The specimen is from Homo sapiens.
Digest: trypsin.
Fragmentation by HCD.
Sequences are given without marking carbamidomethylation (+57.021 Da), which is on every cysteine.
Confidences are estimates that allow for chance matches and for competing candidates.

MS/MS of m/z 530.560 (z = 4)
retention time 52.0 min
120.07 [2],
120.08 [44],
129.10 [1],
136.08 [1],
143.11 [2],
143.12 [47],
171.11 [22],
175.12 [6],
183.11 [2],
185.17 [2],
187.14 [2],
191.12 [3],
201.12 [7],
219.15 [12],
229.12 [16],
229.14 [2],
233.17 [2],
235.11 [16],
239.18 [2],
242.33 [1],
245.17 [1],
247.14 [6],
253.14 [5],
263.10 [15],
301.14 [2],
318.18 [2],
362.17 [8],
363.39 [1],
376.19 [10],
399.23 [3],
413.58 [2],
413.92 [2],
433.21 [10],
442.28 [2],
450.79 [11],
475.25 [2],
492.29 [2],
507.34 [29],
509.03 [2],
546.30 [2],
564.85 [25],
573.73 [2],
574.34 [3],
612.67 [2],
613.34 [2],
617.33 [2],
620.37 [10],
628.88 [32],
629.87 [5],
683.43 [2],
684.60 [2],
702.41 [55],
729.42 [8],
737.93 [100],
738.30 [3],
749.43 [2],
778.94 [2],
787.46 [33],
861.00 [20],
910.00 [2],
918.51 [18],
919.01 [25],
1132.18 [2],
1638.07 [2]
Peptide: AVIDFVAFQDISIKRLQR 99%
Mods: none | Matched intensity: 91% | Bonds covered: 11 of 17 | Observed mass: 2118.211 Da
Peak assignments: y1 (175.12) | y7 2+ (450.79) | y8 2+ (507.34) | y9 2+ (564.85) | y10 2+ (628.88) | y11 2+ (702.41) | y12 2+ (737.93) | y12 3+ (492.29) | y13 2+ (787.46) | y14 2+ (861.00) | y14 3+ (574.34) | y15 2+ (918.51) | y15 3+ (612.67) | b2 (171.11) | b4 (399.23) | b5 (546.30) | y5-NH3 (683.43) | y7-NH3 2+ (442.28) | y10-NH3 2+ (620.37) | y12-NH3 2+ (729.42) | y15-NH3 2+ (910.00) | a2 (143.12) | internal-IS-H2O (183.11) | internal-IS (201.12) | internal-FV-CO (219.15) | internal-ID (229.12) | internal-DF-CO (235.11) | internal-FV (247.14) | internal-DF (263.10) | internal-FVA (318.18) | internal-DFV (362.17) | internal-IDF (376.19) | internal-DFVA (433.21) | internal-VIDF (475.25) | imm. F (120.08) | y15 2+ iso1 (919.01)